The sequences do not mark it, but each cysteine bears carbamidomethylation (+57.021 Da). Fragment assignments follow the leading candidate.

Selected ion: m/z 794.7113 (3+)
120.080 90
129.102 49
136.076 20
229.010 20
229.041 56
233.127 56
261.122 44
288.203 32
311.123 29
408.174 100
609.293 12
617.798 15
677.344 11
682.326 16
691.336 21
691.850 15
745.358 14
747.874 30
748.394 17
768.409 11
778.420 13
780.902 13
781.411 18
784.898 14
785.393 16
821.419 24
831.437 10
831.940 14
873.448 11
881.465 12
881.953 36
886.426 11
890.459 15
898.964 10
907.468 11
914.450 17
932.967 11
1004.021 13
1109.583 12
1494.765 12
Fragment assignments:
311.123  y2 +YE
408.174  y3 +P
890.459  b7
617.798  b10++ +NET
691.336  b11++ +F
1494.765  b12 +L
747.874  b12++
821.419  b13++ +F
914.450  b15++ +EG
873.448  b7-NH3
609.293  b10-NH3++
682.326  b11-H2O++
233.127  internal PY-CO
261.122  internal PY
120.080  immonium F
136.076  immonium Y
Candidates:
* KNLNPHWNETFLFEGFPYE: 0.90
Modifications: none
Elemental formula: C114H152N26O31
Precursor mass error: +0.2 ppm
Share of listed intensity explained: 54%
Bond coverage: 8 of 18
Measured neutral mass: 2381.112 Da
Order not fixed by the main ion series: K1-W7, N8-T10, E14-G15, Y18-E19

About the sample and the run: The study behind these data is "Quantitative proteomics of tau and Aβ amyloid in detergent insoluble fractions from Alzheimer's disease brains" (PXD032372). Sample from Homo sapiens. Proteins were subjected to digestion with Lys-N. The mass spectrometer used was Orbitrap Eclipse, with HCD as the fragmentation method.